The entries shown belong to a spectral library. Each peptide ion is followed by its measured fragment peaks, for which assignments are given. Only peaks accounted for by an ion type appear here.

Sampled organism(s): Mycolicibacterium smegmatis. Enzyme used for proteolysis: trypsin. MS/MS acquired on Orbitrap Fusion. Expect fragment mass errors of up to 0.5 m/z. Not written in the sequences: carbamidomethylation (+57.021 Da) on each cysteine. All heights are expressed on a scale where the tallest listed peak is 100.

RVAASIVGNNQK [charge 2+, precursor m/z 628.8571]
```text
1110.66  22 b11
1093.60  7 b11-NH3
1001.65  7 y10
982.65  62 b10
966.52  4 b10-NH3 M+1
965.55  14 b10-NH3
869.58  22 b9 M+1
868.54  63 b9
851.52  4 b9-NH3
755.52  9 b8 M+1
754.53  47 b8
726.58  7 a8
698.47  17 b7 M+1
697.48  100 b7
680.42  7 b7-NH3
659.42  22 y6
598.42  94 b6
560.39  27 y5
556.01  18 b11++
543.26  10 y5-NH3
503.40  9 y4
485.34  25 b5
398.25  17 b4
389.17  17 y3
380.20  9 b4-H2O
372.23  15 y3-NH3
327.37  15 b3
275.18  16 y2
258.18  53 y2-NH3
257.21  21 y2-H2O
256.12  9 b2
239.21  6 b2-NH3
228.17  5 a2
147.12  34 y1
129.11  33 a1 or y1-H2O
```
ID confidence: 0.99

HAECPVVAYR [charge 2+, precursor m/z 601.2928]
```text
1065.62  28 y9 M+1
1064.59  82 y9
1009.43  3 b9-H2O
994.54  18 y8 M+1
993.58  85 y8
975.48  4 y8-H2O
865.57  13 y7 M+1
864.50  54 y7
793.38  12 b7
705.51  15 y6 M+1
704.53  63 y6
694.39  8 b6
592.56  50 precursor-H2O++
508.24  12 y4
480.18  8 b4-H2O
409.26  14 y3
338.17  10 b3 or y2
320.16  37 b3-H2O or y2-H2O
209.13  100 b2
181.20  65 a2
175.17  71 y1
157.09  9 y1-H2O
136.03  17 Y immonium
```
ID confidence: 0.99

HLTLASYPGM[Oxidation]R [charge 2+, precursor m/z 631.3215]
```text
1124.54  3 y10
1012.51  8 y9 M+1
1011.60  22 y9
993.51  8 y9-H2O
910.44  3 y8
798.38  5 y7 M+1
797.42  10 y7
768.39  5 b7-H2O
726.28  12 y6
536.33  6 b5
459.27  12 y4-NH3
399.34  9 y7++
352.21  8 b3
251.18  100 b2
223.15  77 a2
175.17  28 y1
157.19  4 y1-H2O
```
ID confidence: 0.99

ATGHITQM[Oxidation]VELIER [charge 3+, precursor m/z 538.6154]
```text
856.44  22 b8
759.41  17 y6 M+1
758.48  57 y6
710.39  13 b7 M+1
709.36  39 b7
660.43  41 y5 M+1
659.39  92 y5
599.27  14 b11++
563.30  19 b6-H2O
531.38  30 y4 M+1
530.33  100 y4
480.31  22 b5
478.18  20 b9++
417.28  47 y3
367.19  22 b4
212.12  18 b3-H2O
209.03  6 y3++
175.05  84 y1
173.05  12 b2
157.07  9 y1-H2O
155.02  7 b2-H2O
145.13  10 a2
```
ID confidence: 0.99

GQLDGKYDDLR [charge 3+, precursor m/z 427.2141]
```text
982.53  3 y8 M+1
981.39  5 y8
867.50  3 y7 M+1
866.47  9 y7
809.44  2 y6
682.31  20 y5 M+1
681.33  49 y5
519.29  5 y4 M+1
518.27  15 y4
491.40  10 y8++
433.71  9 y7++
405.27  3 y6++
404.27  3 y3 M+1
403.21  14 y3
341.22  2 y5++
288.22  100 y2
271.18  8 a3 or y2-NH3
186.13  35 b2
175.12  22 y1
169.07  29 b2-NH3
157.08  5 y1-H2O
136.14  14 Y immonium
```
ID confidence: 0.99